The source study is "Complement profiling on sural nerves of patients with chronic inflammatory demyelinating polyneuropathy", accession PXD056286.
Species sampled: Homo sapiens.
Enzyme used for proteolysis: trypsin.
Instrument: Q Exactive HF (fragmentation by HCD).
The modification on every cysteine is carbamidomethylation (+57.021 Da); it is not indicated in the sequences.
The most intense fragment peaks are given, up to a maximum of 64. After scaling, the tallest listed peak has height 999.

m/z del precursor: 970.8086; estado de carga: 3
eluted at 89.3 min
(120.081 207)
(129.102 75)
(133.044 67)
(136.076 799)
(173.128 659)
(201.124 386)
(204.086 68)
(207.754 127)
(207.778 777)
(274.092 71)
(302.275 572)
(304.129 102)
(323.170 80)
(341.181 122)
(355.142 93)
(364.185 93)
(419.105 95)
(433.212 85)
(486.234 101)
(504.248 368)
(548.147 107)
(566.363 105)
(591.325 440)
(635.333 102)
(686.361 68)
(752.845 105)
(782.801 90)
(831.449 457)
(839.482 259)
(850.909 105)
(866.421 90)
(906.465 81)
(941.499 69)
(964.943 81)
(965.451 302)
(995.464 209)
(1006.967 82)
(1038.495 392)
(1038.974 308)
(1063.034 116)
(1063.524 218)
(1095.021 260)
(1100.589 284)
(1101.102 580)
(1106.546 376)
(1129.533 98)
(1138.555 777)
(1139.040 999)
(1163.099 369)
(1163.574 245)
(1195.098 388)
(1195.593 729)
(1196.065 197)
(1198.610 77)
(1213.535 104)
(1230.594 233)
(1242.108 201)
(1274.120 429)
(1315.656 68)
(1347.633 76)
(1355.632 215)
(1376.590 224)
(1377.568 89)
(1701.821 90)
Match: SLYSAISLFNNPVKYW(+31.99)EM(+15.99)QPATFR (0.90)
Mods: dioxidation on W16 and oxidation on M18
Formula: C134H196N32O39S
Monoisotopic mass: 2909.4058 Da
Share of listed intensity explained: 51%
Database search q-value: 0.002
Neutral mass: 2909.404 Da
Order taken from the database: S1-L2, P12-V13, M18-Q19, P20-R24
Matched peaks:
591.325  y5
866.421  y7
995.464  y8
1213.535  y9
1376.590  y10
752.845  y11 2+
850.909  y13 2+
964.943  y15 2+
1038.495  y16 2+
1095.021  y17 2+
1138.555  y18 2+
1195.098  y19 2+
1230.594  y20 2+
1274.120  y21 2+
1355.632  y22 2+
201.124  b2
364.185  b3
635.333  b6
1063.034  y17-CH4SO 2+
1106.546  y18-CH4SO 2+
1129.533  y18-H2O 2+
1198.610  y20-CH4SO 2+
433.212  b4-H2O
504.248  b5-H2O
173.128  a2
120.081  F immonium
136.076  Y immonium
1195.593  y19 2+ iso1